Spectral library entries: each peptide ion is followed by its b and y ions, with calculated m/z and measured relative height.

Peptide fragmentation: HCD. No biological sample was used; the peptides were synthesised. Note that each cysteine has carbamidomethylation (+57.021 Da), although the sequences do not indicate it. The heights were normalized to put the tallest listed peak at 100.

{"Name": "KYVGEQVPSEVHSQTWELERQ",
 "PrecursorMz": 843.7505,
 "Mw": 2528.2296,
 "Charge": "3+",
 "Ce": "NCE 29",
 "peaks": [[147.076,89,"y1"],[292.166,11,"b2"],[391.234,22,"b3"],[545.304,22,"y4"],[657.315,44,"y10^2+"],[677.344,22,"b12^2+"],[705.357,11,"b6"],[720.859,22,"b13^2+"],[771.371,22,"y12^2+"],[804.425,33,"b7"],[835.413,67,"b15^2+"],[860.426,33,"y6"],[863.413,100,"y14^2+"],[912.947,22,"y15^2+"],[961.474,22,"y7"],[1070.009,33,"y18^2+"],[1089.532,22,"y8"],[1119.543,33,"y19^2+"],[1176.564,44,"y9"],[1201.075,22,"y20^2+"],[1216.621,22,"b11"],[1313.623,11,"y10"]]}

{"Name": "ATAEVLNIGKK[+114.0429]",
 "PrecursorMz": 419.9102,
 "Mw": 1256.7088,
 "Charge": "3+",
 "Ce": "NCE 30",
 "peaks": [[173.092,98,"b2"],[195.129,1,"y2^2+"],[244.129,2,"b3"],[261.156,36,"y1"],[280.182,2,"y4^2+"],[337.203,1,"y5^2+"],[373.172,15,"b4"],[389.251,52,"y2"],[393.745,4,"y6^2+"],[443.279,3,"y7^2+"],[446.272,100,"y3"],[472.240,10,"b5"],[499.287,2,"b10^2+"],[559.356,52,"y4"],[585.324,3,"b6"],[673.399,65,"y5"],[699.367,2,"b7"],[786.483,40,"y6"],[885.552,12,"y7"],[997.568,1,"b10"],[1014.594,2,"y8"]]}

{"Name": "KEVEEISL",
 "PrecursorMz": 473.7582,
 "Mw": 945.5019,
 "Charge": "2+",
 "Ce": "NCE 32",
 "peaks": [[132.102,74,"y1"],[219.134,100,"y2"],[258.145,7,"b2"],[308.153,1,"b5^2+"],[332.218,2,"y3"],[357.213,13,"b3"],[408.211,5,"b7^2+"],[486.256,12,"b4"],[615.298,65,"b5"],[728.383,40,"b6"],[815.415,17,"b7"]]}

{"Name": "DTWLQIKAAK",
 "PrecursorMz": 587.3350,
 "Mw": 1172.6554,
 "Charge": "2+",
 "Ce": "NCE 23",
 "peaks": [[147.113,29,"y1"],[217.082,16,"b2"],[218.150,11,"y2"],[289.187,22,"y3"],[403.161,34,"b3"],[417.282,17,"y4"],[443.245,2,"b7^2+"],[478.764,4,"b8^2+"],[479.298,100,"y8^2+"],[516.245,19,"b4"],[529.821,55,"y9^2+"],[530.366,16,"y5"],[644.304,9,"b5"],[658.425,63,"y6"],[757.388,11,"b6"],[771.509,51,"y7"],[956.520,8,"b8"],[957.588,18,"y8"],[1027.557,16,"b9"]]}

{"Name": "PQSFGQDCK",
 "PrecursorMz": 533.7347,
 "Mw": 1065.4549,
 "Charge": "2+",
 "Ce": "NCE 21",
 "peaks": [[147.113,4,"y1"],[226.119,56,"b2"],[307.143,42,"y2"],[313.151,10,"b3"],[422.170,3,"y3"],[460.219,3,"b4"],[485.208,10,"y8^2+"],[607.250,6,"y5"],[754.319,14,"y6"],[760.326,33,"b7"],[841.351,100,"y7"],[969.409,13,"y8"]]}

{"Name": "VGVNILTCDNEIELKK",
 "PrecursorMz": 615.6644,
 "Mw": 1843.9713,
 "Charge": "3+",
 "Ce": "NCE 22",
 "peaks": [[147.113,5,"y1"],[157.097,13,"b2"],[256.166,11,"b3"],[370.208,8,"b4"],[388.292,2,"y3"],[437.256,2,"y7^2+"],[483.293,11,"b5"],[517.334,3,"y4"],[574.784,6,"y9^2+"],[596.377,3,"b6"],[625.308,32,"y10^2+"],[630.419,3,"y5"],[681.850,94,"y11^2+"],[738.392,35,"y12^2+"],[795.414,100,"y13^2+"],[844.948,34,"y14^2+"],[873.459,100,"y15^2+"],[988.531,2,"y8"],[1148.562,3,"y9"],[1215.567,2,"b11"],[1249.609,5,"y10"]]}

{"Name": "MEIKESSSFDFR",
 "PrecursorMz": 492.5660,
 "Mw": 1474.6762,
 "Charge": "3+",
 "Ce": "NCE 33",
 "peaks": [[175.119,15,"y1"],[219.111,3,"y3^2+"],[261.090,23,"b2"],[292.645,4,"y4^2+"],[322.187,100,"y2"],[374.174,2,"b3"],[437.214,32,"y3"],[551.762,22,"y9^2+"],[584.283,19,"y4"],[608.304,10,"y10^2+"],[631.312,2,"b5"],[671.315,20,"y5"],[672.825,4,"y11^2+"],[718.344,3,"b6"],[758.347,9,"y6"],[805.376,2,"b7"],[845.379,21,"y7"],[892.408,2,"b8"],[974.421,27,"y8"],[1102.516,5,"y9"]]}

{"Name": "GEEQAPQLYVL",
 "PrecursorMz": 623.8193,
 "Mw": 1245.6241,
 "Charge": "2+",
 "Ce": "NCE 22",
 "peaks": [[132.102,30,"y1"],[187.071,11,"b2"],[231.170,42,"y2"],[316.114,11,"b3"],[394.234,8,"y3"],[444.173,12,"b4"],[507.318,4,"y4"],[515.210,54,"b5"],[612.262,3,"b6"],[732.429,100,"y6"],[740.321,7,"b7"],[803.466,19,"y7"],[853.405,36,"b8"],[931.525,6,"y8"],[1016.468,73,"b9"]]}

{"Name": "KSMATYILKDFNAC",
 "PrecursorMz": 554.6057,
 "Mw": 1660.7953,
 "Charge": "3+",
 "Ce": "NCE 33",
 "peaks": [[179.048,100,"y1"],[216.134,2,"b2"],[250.086,16,"y2"],[347.175,2,"b3"],[418.212,5,"b4"],[519.260,10,"b5"],[649.844,3,"b11^2+"],[682.323,19,"b6"],[706.866,3,"b12^2+"],[742.384,3,"b13^2+"],[754.319,5,"y6"],[795.407,12,"b7"],[867.403,4,"y7"],[908.491,8,"b8"]]}

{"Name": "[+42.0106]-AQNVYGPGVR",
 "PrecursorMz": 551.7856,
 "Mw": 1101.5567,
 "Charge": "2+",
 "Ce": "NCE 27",
 "peaks": [[175.119,9,"y1"],[242.114,19,"b2"],[356.156,41,"b3"],[428.262,12,"y4"],[455.225,30,"b4"],[485.283,43,"y5"],[495.262,8,"y9^2+"],[618.288,3,"b5"],[648.346,100,"y6"],[747.415,10,"y7"],[861.458,17,"y8"]]}